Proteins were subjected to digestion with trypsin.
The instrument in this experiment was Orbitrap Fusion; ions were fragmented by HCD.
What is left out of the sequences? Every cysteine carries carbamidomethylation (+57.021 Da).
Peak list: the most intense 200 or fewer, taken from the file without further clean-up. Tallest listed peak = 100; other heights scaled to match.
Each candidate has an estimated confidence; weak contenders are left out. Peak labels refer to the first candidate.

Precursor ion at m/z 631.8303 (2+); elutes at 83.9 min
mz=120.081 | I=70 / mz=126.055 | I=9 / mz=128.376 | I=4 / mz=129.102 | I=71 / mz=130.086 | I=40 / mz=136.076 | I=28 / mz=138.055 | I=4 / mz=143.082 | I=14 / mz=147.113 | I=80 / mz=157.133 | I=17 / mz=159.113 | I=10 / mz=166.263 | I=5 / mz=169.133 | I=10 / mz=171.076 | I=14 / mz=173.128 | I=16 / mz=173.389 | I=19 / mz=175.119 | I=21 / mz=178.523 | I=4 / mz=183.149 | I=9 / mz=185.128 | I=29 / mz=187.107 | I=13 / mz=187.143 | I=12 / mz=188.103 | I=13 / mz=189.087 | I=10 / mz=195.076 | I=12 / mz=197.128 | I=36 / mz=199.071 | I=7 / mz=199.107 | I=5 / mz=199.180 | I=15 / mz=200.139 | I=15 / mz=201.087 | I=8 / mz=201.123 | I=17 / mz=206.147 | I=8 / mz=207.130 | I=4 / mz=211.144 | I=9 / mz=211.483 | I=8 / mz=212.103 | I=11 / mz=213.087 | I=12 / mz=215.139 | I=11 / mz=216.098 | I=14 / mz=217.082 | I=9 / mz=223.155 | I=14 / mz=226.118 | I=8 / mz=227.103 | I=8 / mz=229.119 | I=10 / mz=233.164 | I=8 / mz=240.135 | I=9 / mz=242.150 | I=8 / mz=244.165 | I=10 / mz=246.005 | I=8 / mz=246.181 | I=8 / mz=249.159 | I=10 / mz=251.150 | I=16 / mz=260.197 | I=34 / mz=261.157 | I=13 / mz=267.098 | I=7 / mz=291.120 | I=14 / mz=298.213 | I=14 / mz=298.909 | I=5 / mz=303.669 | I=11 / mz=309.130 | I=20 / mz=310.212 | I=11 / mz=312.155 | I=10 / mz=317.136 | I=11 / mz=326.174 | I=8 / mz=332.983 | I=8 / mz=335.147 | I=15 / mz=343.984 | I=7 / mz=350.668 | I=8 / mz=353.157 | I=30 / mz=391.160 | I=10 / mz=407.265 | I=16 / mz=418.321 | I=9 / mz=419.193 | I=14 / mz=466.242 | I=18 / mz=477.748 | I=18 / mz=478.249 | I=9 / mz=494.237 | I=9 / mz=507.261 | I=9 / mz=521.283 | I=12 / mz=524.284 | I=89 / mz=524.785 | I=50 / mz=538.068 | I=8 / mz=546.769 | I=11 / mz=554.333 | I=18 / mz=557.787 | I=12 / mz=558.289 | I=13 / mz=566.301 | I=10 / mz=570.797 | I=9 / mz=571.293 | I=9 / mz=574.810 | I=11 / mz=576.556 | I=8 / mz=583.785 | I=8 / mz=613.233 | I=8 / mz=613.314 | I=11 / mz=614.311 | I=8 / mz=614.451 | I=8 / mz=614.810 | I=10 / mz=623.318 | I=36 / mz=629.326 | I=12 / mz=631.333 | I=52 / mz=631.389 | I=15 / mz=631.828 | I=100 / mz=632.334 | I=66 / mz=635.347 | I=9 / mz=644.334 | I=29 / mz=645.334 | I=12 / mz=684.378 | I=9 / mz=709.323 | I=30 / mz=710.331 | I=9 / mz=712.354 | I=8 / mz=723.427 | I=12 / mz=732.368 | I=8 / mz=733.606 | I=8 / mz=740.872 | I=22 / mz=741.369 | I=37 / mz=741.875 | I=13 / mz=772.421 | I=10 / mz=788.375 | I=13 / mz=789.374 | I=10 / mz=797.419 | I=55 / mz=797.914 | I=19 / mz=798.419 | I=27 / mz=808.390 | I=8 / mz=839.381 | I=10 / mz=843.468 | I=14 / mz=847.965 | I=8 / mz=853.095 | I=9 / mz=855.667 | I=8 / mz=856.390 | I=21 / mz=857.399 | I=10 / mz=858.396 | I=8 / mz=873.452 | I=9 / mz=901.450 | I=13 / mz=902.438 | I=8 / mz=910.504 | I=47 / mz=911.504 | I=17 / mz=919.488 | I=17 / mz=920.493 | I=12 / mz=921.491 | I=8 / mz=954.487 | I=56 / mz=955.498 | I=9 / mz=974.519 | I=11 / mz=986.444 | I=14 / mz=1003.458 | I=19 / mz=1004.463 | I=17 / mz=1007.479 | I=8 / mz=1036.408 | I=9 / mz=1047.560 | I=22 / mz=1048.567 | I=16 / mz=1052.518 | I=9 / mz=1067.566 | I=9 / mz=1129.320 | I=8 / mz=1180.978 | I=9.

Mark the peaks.
y1 +K at 147.113, y2 +L at 260.197, y3 +F at 407.265, y4 +F at 554.333, y6 +NE at 797.419, y7 +I at 910.504, y8 +H at 1047.560, y8++ at 524.284, y9++ +T at 574.810, b2 +NT at 216.098, b3 +H at 353.157, b4 +I at 466.242, b6 +NE at 709.323, b7 +F at 856.390, b8 +F at 1003.458, y1-H2O at 129.102, y1-NH3 at 130.086, b2-NH3 at 199.071, b3-H2O at 335.147, b8-NH3 at 986.444, a2 at 188.103, p-NH3++ at 623.318, p++ at 631.828, NEF internal at 391.160, HINE internal at 494.237, imm. F at 120.081, y8++ M+1 at 524.785, p++ M+1 at 632.334, b6 M+1 at 710.331, y6 M+1 at 798.419, b7 M+1 at 857.399, b7 M+2 at 858.396, y7 M+1 at 911.504, b8 M+1 at 1004.463, y8 M+1 at 1048.567

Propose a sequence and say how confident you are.
NTHINEFFLK (confidence 0.99)